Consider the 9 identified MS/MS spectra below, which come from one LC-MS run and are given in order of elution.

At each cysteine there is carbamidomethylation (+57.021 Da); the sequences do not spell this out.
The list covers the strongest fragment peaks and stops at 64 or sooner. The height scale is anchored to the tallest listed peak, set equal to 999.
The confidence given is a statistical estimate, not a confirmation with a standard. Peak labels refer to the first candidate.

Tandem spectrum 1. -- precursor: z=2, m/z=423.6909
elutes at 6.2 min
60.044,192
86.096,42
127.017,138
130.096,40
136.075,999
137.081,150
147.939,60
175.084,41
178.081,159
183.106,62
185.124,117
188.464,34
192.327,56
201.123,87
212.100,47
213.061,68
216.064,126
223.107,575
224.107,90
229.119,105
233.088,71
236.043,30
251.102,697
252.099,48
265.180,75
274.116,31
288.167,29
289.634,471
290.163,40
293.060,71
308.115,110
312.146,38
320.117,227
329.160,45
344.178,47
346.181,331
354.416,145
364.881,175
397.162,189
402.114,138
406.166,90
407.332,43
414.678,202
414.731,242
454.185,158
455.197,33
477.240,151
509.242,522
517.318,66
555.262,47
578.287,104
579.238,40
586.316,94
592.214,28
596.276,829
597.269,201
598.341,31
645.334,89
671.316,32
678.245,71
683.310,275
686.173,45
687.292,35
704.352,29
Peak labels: y4 at 346.18, y5 +Y at 509.24, y6 +S at 596.28, y7 +S at 683.31, b2 +YS at 251.10, y4-NH3 at 329.16, y6-H2O^2 at 289.63, b2-H2O at 233.09, a2 at 223.11, precursor-H2O^2 at 414.68, imm. S at 60.04, imm. Y at 136.08
Peptide call: YSSYGGGR
Reliability: probable
Precursor neutral mass: 845.367 Da

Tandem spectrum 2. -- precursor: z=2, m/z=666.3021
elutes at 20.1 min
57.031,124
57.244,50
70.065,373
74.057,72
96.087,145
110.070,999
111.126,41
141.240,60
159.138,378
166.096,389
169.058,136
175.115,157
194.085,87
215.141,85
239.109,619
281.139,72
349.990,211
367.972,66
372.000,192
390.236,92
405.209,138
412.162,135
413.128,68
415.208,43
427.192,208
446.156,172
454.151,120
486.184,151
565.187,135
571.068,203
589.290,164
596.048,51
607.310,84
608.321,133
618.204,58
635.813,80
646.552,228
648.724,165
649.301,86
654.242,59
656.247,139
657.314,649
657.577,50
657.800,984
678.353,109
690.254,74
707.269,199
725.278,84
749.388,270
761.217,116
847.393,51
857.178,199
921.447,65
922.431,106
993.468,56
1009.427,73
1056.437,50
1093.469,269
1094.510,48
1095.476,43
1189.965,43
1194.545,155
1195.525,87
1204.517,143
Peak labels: y1 +R at 175.12, y5 at 607.31, y6 +A at 678.35, y7 +A at 749.39, y9 +GD at 921.45, y11 +GD at 1093.47, y12 +T at 1194.55, b2 +HT at 239.11, b7 at 654.24, b8 +A at 725.28, b11 +PSF at 1056.44, y8-NH3 at 847.39, b6-H2O at 565.19, b8-H2O at 707.27, precursor-NH3^2 at 657.80, imm. P at 70.07, imm. H at 110.07
Peptide call: HTGDGDAAPSFTR
Reliability: secure
Precursor neutral mass: 1330.590 Da

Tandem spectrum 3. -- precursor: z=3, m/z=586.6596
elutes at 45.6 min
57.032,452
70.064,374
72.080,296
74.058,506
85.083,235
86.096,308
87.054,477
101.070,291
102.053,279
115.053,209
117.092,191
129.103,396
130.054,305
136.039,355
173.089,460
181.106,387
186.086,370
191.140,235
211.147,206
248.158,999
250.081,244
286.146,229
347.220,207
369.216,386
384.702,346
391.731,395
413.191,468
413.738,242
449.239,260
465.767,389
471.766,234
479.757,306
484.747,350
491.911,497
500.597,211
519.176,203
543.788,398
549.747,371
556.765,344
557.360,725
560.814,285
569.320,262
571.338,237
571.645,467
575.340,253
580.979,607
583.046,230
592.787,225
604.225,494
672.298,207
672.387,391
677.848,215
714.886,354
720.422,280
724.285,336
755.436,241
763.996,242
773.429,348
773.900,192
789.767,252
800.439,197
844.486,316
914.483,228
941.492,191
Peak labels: y1^2 +K at 74.06, y2 +T at 248.16, y3 +V at 347.22, y5 +PL at 557.36, y7 +QD at 800.44, y8 +N at 914.48, b5 at 571.34, b6 +T at 672.39, b7 +T at 773.43, b9^2 +AN at 479.76, b10^2 +Q at 543.79, y8-NH3^2 at 449.24, y9-NH3^2 at 484.75, b8-H2O^2 at 413.74, b9-NH3 at 941.49, b11-NH3^2 at 592.79, precursor-NH3^3 at 580.98, imm. P at 70.06, imm. V at 72.08, imm. L/I at 86.10, imm. N at 87.05, imm. Q at 101.07, imm. E at 102.05
Peptide call: KLSIETTANQDPLVTK
Reliability: secure
Precursor neutral mass: 1756.957 Da

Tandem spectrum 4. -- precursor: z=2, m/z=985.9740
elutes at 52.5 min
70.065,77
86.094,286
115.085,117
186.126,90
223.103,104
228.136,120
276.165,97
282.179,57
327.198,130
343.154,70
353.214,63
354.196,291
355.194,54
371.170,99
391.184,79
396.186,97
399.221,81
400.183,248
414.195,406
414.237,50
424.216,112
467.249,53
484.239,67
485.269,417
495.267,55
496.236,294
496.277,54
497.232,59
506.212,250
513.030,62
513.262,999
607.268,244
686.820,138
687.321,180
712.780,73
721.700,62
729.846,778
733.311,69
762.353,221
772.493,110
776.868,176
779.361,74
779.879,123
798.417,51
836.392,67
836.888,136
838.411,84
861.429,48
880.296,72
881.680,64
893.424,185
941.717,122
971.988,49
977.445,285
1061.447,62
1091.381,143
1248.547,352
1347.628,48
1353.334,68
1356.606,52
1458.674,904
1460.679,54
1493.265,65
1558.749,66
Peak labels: y2 +TR at 276.17, y3 +D at 391.18, y4 +D at 506.21, y5 +T at 607.27, y11 at 1248.55, y13 +PL at 1458.67, y13^2 at 729.85, y14^2 +V at 779.36, y15^2 +N at 836.39, b4 at 414.20, b5 +V at 513.26, b4-H2O at 396.19, b5-NH3 at 496.24, b13-NH3 at 1347.63, a5 at 485.27, precursor-NH3^2 at 977.45, int(LNV) at 327.20, int(LGDN) at 400.18, int(PLGDN) at 497.23, imm. P at 70.07, imm. L/I at 86.09
Peptide call: ADLNVPLGDNQNITDDTR
Reliability: probable
Precursor neutral mass: 1969.933 Da

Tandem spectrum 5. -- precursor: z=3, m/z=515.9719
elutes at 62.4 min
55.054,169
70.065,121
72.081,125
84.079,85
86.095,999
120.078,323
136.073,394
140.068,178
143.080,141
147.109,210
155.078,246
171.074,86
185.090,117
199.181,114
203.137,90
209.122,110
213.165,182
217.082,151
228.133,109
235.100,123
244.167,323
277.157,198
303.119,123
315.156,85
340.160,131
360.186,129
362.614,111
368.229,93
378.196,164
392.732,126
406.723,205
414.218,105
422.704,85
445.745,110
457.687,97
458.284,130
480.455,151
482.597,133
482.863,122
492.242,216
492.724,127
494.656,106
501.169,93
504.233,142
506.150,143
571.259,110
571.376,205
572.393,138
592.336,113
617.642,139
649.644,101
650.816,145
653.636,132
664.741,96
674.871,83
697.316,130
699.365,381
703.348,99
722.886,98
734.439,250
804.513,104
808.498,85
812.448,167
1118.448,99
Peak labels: y2 +PK at 244.17, y5 +ITI at 571.38, y6 +Y at 734.44, b7 at 699.37, b8 +L at 812.45, b8^2 at 406.72, imm. P at 70.07, imm. V at 72.08, imm. K-NH3 at 84.08, imm. L/I at 86.10, imm. Y at 136.07
Peptide call: AEVKDGVLYITIPK
Reliability: probable
Precursor neutral mass: 1544.894 Da

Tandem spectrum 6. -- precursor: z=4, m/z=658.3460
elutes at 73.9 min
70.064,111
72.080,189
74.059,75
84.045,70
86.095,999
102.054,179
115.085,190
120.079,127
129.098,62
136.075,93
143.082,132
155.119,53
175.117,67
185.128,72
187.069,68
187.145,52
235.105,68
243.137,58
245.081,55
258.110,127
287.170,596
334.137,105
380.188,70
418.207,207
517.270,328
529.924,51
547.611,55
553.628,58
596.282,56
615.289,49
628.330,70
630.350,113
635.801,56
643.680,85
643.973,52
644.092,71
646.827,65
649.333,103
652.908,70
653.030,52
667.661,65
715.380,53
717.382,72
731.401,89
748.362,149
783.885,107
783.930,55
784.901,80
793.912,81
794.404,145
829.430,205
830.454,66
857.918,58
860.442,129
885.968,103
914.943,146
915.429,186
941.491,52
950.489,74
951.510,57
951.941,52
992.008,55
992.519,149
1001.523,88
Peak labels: y1 +R at 175.12, y3 +EN at 418.21, y4 +V at 517.27, y5 +L at 630.35, y6 +T at 731.40, y7 +E at 860.44, b3 +EHL at 380.19, b6 +HVV at 715.38, b14^2 at 793.91, b15^2 +A at 829.43, b16^2 +L at 885.97, b17^2 +E at 950.49, y11-H2O^2 at 635.80, b14-H2O^2 at 784.90, b17-H2O^2 at 941.49, b18-H2O^2 at 992.01, b18-NH3^2 at 992.52, a1 at 102.05, int(AL) at 185.13, imm. P at 70.06, imm. V at 72.08, imm. T at 74.06, imm. E-H2O at 84.05, imm. L/I at 86.10
Peptide call: EHLHVVKPTTTVDEALETLVENR
Reliability: probable
Precursor neutral mass: 2629.355 Da

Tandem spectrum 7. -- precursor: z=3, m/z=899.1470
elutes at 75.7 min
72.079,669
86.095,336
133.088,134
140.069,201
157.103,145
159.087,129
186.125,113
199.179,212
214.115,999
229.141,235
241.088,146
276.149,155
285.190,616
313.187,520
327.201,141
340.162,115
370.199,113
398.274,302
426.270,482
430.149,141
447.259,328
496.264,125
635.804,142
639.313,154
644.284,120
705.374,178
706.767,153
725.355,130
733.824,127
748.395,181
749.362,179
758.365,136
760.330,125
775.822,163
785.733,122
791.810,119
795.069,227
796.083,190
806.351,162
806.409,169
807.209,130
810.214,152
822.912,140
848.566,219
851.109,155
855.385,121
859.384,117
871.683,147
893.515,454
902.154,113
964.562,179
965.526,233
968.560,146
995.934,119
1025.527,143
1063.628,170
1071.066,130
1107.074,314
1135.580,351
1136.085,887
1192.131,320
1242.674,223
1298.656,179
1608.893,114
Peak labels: y8 at 893.52, y8^2 at 447.26, y9 +A at 964.56, y10 +V at 1063.63, y19^2 at 1025.53, y20^2 +Y at 1107.07, y21^2 +G at 1135.58, y22^2 +I at 1192.13, y25^2 +GGV at 1298.66, b3 +VGG at 214.12, b4 +V at 313.19, b5 +I at 426.27, a3 at 186.13, a4 at 285.19, a5 at 398.27, int(GGVI) at 327.20, imm. V at 72.08, imm. L/I at 86.10, y21^2 M+1 at 1136.09
Peptide call: VGGVIGYDNTLWNGSVVAPPDAPLRK
Reliability: probable
Precursor neutral mass: 2694.419 Da

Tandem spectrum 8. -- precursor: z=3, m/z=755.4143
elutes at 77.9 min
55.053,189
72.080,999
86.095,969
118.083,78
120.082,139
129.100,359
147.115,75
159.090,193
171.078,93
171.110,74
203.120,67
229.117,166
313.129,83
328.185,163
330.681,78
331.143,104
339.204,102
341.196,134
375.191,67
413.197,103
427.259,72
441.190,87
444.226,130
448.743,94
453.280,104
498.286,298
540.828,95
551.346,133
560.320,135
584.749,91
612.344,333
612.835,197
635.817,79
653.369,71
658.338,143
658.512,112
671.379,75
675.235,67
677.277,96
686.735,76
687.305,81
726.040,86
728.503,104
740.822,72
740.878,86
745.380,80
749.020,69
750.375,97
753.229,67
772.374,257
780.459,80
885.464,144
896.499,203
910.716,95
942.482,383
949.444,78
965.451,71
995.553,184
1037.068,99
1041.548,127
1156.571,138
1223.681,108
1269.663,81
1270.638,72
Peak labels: y1 +K at 147.12, y6 at 658.34, y7 +N at 772.37, y8 +I at 885.46, y9 +G at 942.48, y10 +V at 1041.55, y11 +D at 1156.57, y12 +I at 1269.66, b3 +GSW at 331.14, b4 +I at 444.23, b9 at 896.50, b10 +V at 995.55, b10^2 at 498.29, b12 +ID at 1223.68, b12^2 at 612.34, b3-H2O at 313.13, b13-NH3^2 at 653.37, int(ID) at 229.12, int(VID) at 328.19, imm. V at 72.08, imm. L/I at 86.10, imm. W at 159.09
Peptide call: GSWIKPGAVVIDVGINPVEDAK
Reliability: secure
Precursor neutral mass: 2263.221 Da

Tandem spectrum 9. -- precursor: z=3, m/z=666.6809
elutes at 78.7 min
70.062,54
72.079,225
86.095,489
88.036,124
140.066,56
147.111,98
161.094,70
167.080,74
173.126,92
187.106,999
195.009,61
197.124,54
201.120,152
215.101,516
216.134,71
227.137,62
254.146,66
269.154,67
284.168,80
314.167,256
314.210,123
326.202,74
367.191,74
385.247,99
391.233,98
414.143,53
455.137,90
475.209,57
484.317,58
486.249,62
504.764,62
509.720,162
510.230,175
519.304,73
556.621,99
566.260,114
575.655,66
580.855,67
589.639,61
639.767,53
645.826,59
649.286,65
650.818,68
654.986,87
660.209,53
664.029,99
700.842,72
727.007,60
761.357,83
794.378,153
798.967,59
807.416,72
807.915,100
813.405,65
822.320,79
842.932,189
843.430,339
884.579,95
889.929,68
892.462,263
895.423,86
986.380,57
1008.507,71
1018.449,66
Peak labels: y1 +K at 147.11, y2 +H at 284.17, y7 at 794.38, y8 +T at 895.42, y9 +I at 1008.51, y9^2 at 504.76, y11^2 +YE at 650.82, y14^2 +TIV at 807.42, y15^2 +A at 842.93, y16^2 +V at 892.46, b2 +DV at 215.10, b3 +V at 314.17, b5 +AT at 486.25, y5-NH3 at 566.26, b4-H2O at 367.19, a2 at 187.11, imm. V at 72.08, imm. L/I at 86.10, y14^2 M+1 at 807.92, y15^2 M+1 at 843.43
Peptide call: DVVATIVYEITPNPSDHK
Reliability: secure
Precursor neutral mass: 1997.021 Da

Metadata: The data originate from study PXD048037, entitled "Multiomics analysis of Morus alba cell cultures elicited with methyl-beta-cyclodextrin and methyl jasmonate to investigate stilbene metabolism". Sample organism: Morus alba. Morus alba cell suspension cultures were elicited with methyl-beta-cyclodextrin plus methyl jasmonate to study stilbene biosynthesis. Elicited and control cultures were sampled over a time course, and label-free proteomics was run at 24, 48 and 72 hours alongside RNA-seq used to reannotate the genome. Sample conditions: material: suspension culture cells; extract: total protein, phenol extraction, tryptic digest. The digest was prepared with trypsin. The measurements used 6550 iFunnel Q-TOF LC/MS as the mass spectrometer and CID for fragmentation.